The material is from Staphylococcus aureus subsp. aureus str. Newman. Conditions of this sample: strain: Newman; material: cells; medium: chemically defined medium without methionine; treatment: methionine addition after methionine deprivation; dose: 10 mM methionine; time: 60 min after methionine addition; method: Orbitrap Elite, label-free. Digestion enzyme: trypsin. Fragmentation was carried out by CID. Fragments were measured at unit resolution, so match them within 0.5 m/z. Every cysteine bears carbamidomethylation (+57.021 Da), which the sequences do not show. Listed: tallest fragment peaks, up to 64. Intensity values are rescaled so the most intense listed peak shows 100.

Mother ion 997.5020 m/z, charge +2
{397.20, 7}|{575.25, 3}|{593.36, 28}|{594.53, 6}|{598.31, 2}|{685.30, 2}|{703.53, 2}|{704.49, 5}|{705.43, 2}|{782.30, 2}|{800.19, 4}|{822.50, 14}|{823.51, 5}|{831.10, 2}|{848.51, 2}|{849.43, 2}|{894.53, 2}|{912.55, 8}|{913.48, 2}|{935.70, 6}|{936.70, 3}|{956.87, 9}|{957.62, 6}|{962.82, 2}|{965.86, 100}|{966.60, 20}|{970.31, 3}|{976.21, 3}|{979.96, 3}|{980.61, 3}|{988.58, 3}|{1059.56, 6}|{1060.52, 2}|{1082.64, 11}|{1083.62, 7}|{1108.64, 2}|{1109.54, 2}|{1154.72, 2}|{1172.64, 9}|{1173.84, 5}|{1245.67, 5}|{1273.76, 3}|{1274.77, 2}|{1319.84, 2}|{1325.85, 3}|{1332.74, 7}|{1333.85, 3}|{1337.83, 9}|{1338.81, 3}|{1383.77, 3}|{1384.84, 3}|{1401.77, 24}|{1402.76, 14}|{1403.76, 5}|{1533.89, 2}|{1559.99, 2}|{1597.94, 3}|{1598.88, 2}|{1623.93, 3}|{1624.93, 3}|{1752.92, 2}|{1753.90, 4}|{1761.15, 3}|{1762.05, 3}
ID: KIESGM[+15.9949]SYFITQPVYSK [near certain]
Precursor error: +1.4 ppm | Share of listed intensity explained: 48% | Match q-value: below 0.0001 | Species: Staphylococcus aureus
Fragment annotation:
{397.20, 7} = y3|{575.25, 3} = ?|{593.36, 28} = y5|{594.53, 6} = y5 M+1|{598.31, 2} = ?|{685.30, 2} = ?|{703.53, 2} = y6-H2O|{704.49, 5} = y6-NH3|{705.43, 2} = y6-NH3 M+1|{782.30, 2} = ?|{800.19, 4} = ?|{822.50, 14} = y7|{823.51, 5} = y7 M+1|{831.10, 2} = ?|{848.51, 2} = ?|{849.43, 2} = ?|{894.53, 2} = b8-H2O|{912.55, 8} = b8|{913.48, 2} = b8 M+1|{935.70, 6} = y8|{936.70, 3} = y8 M+1|{956.87, 9} = ?|{957.62, 6} = ?|{962.82, 2} = ?|{965.86, 100} = ?|{966.60, 20} = ?|{970.31, 3} = ?|{976.21, 3} = ?|{979.96, 3} = ?|{980.61, 3} = ?|{988.58, 3} = prec-H2O++|{1059.56, 6} = b9|{1060.52, 2} = b9 M+1|{1082.64, 11} = y9|{1083.62, 7} = y9 M+1|{1108.64, 2} = ?|{1109.54, 2} = ?|{1154.72, 2} = b10-H2O|{1172.64, 9} = b10|{1173.84, 5} = ?|{1245.67, 5} = ?|{1273.76, 3} = b11|{1274.77, 2} = b11 M+1|{1319.84, 2} = ?|{1325.85, 3} = ?|{1332.74, 7} = y11|{1333.85, 3} = y11 M+1|{1337.83, 9} = ?|{1338.81, 3} = ?|{1383.77, 3} = b12-H2O|{1384.84, 3} = ?|{1401.77, 24} = b12|{1402.76, 14} = b12 M+1|{1403.76, 5} = ?|{1533.89, 2} = ?|{1559.99, 2} = ?|{1597.94, 3} = b14|{1598.88, 2} = b14 M+1|{1623.93, 3} = y14|{1624.93, 3} = y14 M+1|{1752.92, 2} = y15|{1753.90, 4} = ?|{1761.15, 3} = ?|{1762.05, 3} = ?